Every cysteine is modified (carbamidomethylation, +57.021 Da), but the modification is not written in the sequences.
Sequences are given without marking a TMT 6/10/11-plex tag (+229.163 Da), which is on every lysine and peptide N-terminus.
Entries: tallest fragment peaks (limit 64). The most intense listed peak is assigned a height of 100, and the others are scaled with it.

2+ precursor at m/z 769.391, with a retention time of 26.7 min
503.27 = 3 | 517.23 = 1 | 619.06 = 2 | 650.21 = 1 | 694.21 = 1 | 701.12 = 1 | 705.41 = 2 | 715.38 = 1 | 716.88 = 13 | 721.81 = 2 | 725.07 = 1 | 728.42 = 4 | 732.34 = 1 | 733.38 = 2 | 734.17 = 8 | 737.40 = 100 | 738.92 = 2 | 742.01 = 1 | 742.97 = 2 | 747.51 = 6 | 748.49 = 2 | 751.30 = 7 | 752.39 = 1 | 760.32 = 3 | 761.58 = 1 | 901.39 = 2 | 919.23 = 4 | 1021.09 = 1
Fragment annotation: b7 = 919.23, parent-H2O^2 = 760.32
Sequence: ASETSTIPAM(+15.99)ER [highly likely]
Modifications: oxidation on M10
Matched intensity: 4%
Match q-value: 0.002
Order not shown by the fragments: A1-I7, P8-R12

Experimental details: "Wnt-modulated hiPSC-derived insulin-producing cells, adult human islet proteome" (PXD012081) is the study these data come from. Sample source (organism): Homo sapiens. Sample details: run type: fraction series; material: hiPSC-derived pancreatic endocrine cells and adult pancreatic islets (mixed in TMT pool); extract: basic pH reversed-phase peptide fraction. The digest was prepared with trypsin. MS2 spectra: CID, acquired on Orbitrap Fusion. The fragment scans are low resolution (about ±0.5 m/z).